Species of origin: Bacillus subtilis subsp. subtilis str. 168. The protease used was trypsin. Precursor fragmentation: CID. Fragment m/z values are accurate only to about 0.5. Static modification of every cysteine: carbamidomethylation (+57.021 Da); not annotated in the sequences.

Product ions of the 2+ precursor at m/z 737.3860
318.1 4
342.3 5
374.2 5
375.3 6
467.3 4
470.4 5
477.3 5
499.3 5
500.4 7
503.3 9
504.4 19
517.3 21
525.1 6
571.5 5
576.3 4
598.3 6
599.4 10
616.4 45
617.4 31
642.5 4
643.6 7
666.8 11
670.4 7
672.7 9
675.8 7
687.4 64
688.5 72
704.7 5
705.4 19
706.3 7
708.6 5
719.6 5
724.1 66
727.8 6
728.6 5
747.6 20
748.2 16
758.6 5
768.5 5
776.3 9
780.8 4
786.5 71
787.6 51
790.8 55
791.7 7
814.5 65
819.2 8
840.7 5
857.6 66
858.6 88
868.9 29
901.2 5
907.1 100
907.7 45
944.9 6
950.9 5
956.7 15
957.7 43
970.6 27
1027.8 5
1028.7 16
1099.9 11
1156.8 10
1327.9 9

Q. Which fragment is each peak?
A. 616.4 [y5] | 786.5 [y7] | 857.6 [y8] | 970.6 [y9] | 504.4 [b4] | 688.5 [b6] | 858.6 [b8] | 1327.9 [b12] | 470.4 [y4-H2O] | 768.5 [y7-H2O] | 670.4 [b6-H2O] | 599.4 [b5-H2O or y5-NH3]

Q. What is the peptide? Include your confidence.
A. M(ox)NELLAGLQNVQK [90%]

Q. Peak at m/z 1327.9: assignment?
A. m/z 1327.9, ion b12, the first 12 residues (MNELLAGLQNVQ), charge 1+.

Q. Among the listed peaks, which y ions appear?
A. y5, y7, y8 and y9.

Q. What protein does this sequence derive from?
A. Uncharacterized protein YhgE (yhgE, P32399), residues 271 to 283.